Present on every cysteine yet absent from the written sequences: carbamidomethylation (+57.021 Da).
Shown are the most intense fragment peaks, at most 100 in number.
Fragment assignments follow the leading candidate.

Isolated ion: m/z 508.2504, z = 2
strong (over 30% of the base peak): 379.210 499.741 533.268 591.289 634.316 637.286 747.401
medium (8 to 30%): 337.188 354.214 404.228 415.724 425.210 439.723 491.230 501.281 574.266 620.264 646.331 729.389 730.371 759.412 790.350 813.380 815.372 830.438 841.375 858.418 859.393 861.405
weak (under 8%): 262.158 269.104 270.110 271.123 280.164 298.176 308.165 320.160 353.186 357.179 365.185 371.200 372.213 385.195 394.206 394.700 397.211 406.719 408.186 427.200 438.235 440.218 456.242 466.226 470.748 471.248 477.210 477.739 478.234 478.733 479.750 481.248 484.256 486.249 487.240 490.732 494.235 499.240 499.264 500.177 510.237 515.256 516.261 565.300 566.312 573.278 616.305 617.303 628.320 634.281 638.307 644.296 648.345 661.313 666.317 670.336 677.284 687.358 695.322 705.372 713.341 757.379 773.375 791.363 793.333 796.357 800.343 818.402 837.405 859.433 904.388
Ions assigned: y3 +GFR = 379.21, y4 +D = 494.24, y5 +P = 591.29, y6 +R = 747.40, y7++ +M = 439.72, b2 +HM = 269.10, b3 +R = 425.21, b5 +PD = 637.29, b7 +GF = 841.38, y4-NH3 = 477.21, y5-H2O = 573.28, y5-NH3 = 574.27, y6-H2O = 729.39, y6-NH3 = 730.37, y7-NH3 = 861.41, b3-NH3 = 408.19, b5-NH3 = 620.26, b6-NH3 = 677.28, a3 = 397.21, a7 = 813.38, precursor-H2O++ = 499.24, precursor-NH3++ = 499.74, internal-PDG = 270.11
Best match: HMRPDGFR
Confidence in the match: confident, 99%
Modifications: none
Monoisotopic mass: 1014.4818 Da
Share of listed intensity explained: 39%
Backbone bonds with an ion: 6 of 7
Observed mass: 1014.486 Da

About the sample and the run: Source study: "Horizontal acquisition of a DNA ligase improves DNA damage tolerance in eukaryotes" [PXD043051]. Sampled organism(s): Adineta vaga. Conditions of this sample: material: whole animal soluble protein extract. Enzyme used for proteolysis: trypsin. The spectra were recorded on timsTOF Pro.